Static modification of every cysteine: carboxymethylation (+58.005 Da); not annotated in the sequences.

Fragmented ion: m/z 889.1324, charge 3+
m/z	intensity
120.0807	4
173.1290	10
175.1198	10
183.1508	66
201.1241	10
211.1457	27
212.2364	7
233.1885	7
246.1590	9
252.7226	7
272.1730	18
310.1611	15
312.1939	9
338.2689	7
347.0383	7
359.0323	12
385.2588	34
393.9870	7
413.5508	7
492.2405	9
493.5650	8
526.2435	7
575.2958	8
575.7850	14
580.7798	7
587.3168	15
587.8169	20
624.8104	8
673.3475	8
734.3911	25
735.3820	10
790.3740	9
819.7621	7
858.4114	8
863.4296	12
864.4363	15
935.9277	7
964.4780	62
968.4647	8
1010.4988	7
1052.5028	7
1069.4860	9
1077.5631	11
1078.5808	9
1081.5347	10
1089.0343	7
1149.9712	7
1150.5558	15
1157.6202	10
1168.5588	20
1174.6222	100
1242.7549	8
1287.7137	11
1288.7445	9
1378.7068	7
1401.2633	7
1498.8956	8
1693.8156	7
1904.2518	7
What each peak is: y1 +R 175.1198 | y2 +P 272.1730 | y3 +I 385.2588 | y5 +SD 587.3168 | y6 +F 734.3911 | y7 +E 863.4296 | y8 +T 964.4780 | y9 +I 1077.5631 | y10 +P 1174.6222 | y10++ 587.8169 | y11 +L 1287.7137 | b2 +VT 201.1241 | b7 1010.4988 | b8 +A 1081.5347 | b9 +S 1168.5588 | b11 +PI 1378.7068 | b9-H2O 1150.5558 | b9-H2O++ 575.7850 | b10-NH3++ 624.8104 | a2 173.1290 | PI-CO internal 183.1508 | PI internal 211.1457 | PIT internal 312.1939 | K[Biotin]H internal 492.2405 | F immonium 120.0807
Peptide: VTGNFK[Biotin]HASPILPITEFSDIPR - fairly confident, 90%
Modifications: biotinylation on K6
Precursor mass error: +0.7 ppm
Neutral mass: 2664.375 Da

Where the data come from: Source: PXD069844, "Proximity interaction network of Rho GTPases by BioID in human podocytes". The sample material stems from Homo sapiens. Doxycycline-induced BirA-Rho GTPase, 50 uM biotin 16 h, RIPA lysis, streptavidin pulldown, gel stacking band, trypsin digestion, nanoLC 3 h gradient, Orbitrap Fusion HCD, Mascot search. Enzyme: trypsin. Spectra from Orbitrap Fusion.